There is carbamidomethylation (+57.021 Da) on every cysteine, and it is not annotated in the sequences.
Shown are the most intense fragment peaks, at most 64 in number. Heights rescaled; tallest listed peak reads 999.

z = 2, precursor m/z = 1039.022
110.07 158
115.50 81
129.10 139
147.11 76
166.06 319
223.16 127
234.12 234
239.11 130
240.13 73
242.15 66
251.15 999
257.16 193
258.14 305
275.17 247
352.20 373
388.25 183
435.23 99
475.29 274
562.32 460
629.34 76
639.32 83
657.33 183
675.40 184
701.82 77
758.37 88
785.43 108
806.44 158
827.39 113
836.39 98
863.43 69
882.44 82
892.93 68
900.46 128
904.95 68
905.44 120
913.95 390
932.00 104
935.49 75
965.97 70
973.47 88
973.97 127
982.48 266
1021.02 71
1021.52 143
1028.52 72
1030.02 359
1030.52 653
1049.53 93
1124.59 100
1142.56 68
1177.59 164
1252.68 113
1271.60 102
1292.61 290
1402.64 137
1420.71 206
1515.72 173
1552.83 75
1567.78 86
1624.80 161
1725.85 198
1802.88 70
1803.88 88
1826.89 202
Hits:
#1 IHTTGFKDQNEMLSSLQK: confident, 99%
Modifications: none
Theoretical neutral mass: 2076.0310 Da
Matched intensity: 87%
Source protein: Dystrophin (DMD, P11532)
Residues: 585-602
Species: Homo sapiens
Order not fixed by the main ion series: none
Peak identities: H immonium 110.07, y1-H2O 129.10, y1 147.11, a2 223.16, int HT 239.11, int LQ 242.15, b2 251.15, y2-H2O 257.16, y2-NH3 258.14, y2 275.17, b3 352.20, y3 388.25, b4-H2O 435.23, y4 475.29, y5 562.32, a6 629.34, b6-H2O 639.32, b6 657.33, y6 675.40, b12++ 701.82, b13++ 758.37, b7 785.43, y7 806.44, b15-H2O++ 836.39, y15++ 863.43, b8-H2O 882.44, b16-H2O++ 892.93, b8 900.46, y16-H2O++ 904.95, y16-NH3++ 905.44, y16++ 913.95, y8 935.49, b17++ 965.97, y17-H2O++ 973.47, y17-NH3++ 973.97, y17++ 982.48, b9 1028.52, parent-H2O++ 1030.02, parent-NH3++ 1030.52, y9 1049.53, b10 1142.56, y10 1177.59, b11 1271.60, y11 1292.61, b12 1402.64, y12 1420.71, b13 1515.72, y13 1567.78, y14 1624.80, y15 1725.85, b16 1802.88, b16 13C 1803.88, y16 1826.89

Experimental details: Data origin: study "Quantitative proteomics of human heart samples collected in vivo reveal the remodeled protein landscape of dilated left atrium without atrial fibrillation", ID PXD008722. The sample was obtained from Homo sapiens. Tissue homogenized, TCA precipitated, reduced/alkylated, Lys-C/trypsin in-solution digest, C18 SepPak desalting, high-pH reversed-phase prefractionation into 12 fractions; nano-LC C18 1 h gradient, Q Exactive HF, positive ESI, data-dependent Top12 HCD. Sample details: material: right atrium biopsy; clinical group: mitral valve regurgitation; fraction: 10. Cleaved with trypsin. The spectra were recorded with HCD fragmentation.